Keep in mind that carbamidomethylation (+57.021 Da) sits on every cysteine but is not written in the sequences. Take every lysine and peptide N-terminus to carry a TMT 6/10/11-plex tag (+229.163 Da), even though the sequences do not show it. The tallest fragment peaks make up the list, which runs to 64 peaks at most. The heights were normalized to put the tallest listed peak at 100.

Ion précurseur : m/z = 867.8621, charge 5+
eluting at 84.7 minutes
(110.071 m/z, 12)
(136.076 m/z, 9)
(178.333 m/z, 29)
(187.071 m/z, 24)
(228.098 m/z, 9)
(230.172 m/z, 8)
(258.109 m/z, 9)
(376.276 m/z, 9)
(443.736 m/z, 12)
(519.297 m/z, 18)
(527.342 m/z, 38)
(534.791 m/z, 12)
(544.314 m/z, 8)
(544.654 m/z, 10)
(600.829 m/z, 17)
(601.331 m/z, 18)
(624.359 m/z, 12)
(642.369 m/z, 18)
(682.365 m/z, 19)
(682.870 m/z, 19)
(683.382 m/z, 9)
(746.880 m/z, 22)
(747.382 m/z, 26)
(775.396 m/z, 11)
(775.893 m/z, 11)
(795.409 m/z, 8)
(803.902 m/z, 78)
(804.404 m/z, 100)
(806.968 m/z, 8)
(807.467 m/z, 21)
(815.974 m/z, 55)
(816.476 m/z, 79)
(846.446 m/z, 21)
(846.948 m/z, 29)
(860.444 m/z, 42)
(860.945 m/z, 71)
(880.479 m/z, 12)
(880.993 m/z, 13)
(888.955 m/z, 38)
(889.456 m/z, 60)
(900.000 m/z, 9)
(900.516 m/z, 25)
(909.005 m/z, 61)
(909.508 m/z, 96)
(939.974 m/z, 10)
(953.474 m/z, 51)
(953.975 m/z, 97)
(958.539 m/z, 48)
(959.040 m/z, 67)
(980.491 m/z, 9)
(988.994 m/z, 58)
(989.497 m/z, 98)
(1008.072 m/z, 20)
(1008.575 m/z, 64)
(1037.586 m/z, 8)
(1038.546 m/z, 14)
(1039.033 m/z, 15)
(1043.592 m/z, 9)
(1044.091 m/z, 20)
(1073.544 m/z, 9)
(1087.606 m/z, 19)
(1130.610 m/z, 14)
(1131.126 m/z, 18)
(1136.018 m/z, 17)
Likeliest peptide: ILTVEDHYYEGGIGEAVSSAVVGEPGITVTHLAVNR(+0.98)VPR
How sure: 55%
Also possible: ILTVEDHYYEGGIGEAVSSAVVGEPGITVTHLAVN(+0.98)RVPR (45%)
Same sequence; the site is what is uncertain.
From protein: Transketolase (TKT, P29401)
Organism: Homo sapiens
Ions assigned for the leading candidate:
(110.071 m/z, 12) "imm. H"
(136.076 m/z, 9) "imm. Y"
(178.333 m/z, 29) "unassigned"
(187.071 m/z, 24) "unassigned"
(228.098 m/z, 9) "unassigned"
(230.172 m/z, 8) "tag ion"
(258.109 m/z, 9) "int. GEA"
(376.276 m/z, 9) "unassigned"
(443.736 m/z, 12) "unassigned"
(519.297 m/z, 18) "b7^2+"
(527.342 m/z, 38) "unassigned"
(534.791 m/z, 12) "unassigned"
(544.314 m/z, 8) "y15^3+"
(544.654 m/z, 10) "unassigned"
(600.829 m/z, 17) "b8^2+"
(601.331 m/z, 18) "b8^2+ iso1"
(624.359 m/z, 12) "unassigned"
(642.369 m/z, 18) "y5"
(682.365 m/z, 19) "b9^2+"
(682.870 m/z, 19) "b9^2+ iso1"
(683.382 m/z, 9) "unassigned"
(746.880 m/z, 22) "b10^2+"
(747.382 m/z, 26) "b10^2+ iso1"
(775.396 m/z, 11) "b11^2+"
(775.893 m/z, 11) "b11^2+ iso1"
(795.409 m/z, 8) "unassigned"
(803.902 m/z, 78) "b12^2+"
(804.404 m/z, 100) "b12^2+ iso1"
(806.968 m/z, 8) "y15-H2O^2+"
(807.467 m/z, 21) "y15-NH3^2+"
(815.974 m/z, 55) "y15^2+"
(816.476 m/z, 79) "y15^2+ iso1"
(846.446 m/z, 21) "unassigned"
(846.948 m/z, 29) "unassigned"
(860.444 m/z, 42) "b13^2+"
(860.945 m/z, 71) "b13^2+ iso1"
(880.479 m/z, 12) "unassigned"
(880.993 m/z, 13) "unassigned"
(888.955 m/z, 38) "b14^2+"
(889.456 m/z, 60) "b14^2+ iso1"
(900.000 m/z, 9) "y17-H2O^2+"
(900.516 m/z, 25) "b6"
(909.005 m/z, 61) "y17^2+"
(909.508 m/z, 96) "y17^2+ iso1"
(939.974 m/z, 10) "unassigned"
(953.474 m/z, 51) "b15^2+"
(953.975 m/z, 97) "b15^2+ iso1"
(958.539 m/z, 48) "y18^2+"
(959.040 m/z, 67) "y18^2+ iso1"
(980.491 m/z, 9) "unassigned"
(988.994 m/z, 58) "b16^2+"
(989.497 m/z, 98) "b16^2+ iso1"
(1008.072 m/z, 20) "y19^2+"
(1008.575 m/z, 64) "unassigned"
(1037.586 m/z, 8) "b7"
(1038.546 m/z, 14) "unassigned"
(1039.033 m/z, 15) "unassigned"
(1043.592 m/z, 9) "y20^2+"
(1044.091 m/z, 20) "y20^2+ iso1"
(1073.544 m/z, 9) "unassigned"
(1087.606 m/z, 19) "unassigned"
(1130.610 m/z, 14) "y22^2+"
(1131.126 m/z, 18) "unassigned"
(1136.018 m/z, 17) "unassigned"

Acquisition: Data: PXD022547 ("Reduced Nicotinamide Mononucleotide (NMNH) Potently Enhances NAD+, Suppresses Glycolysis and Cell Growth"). Source species: Homo sapiens. Sample conditions: material: cultured cells. Digested with trypsin. Note that the data were acquired on Orbitrap Fusion Lumos with HCD fragmentation.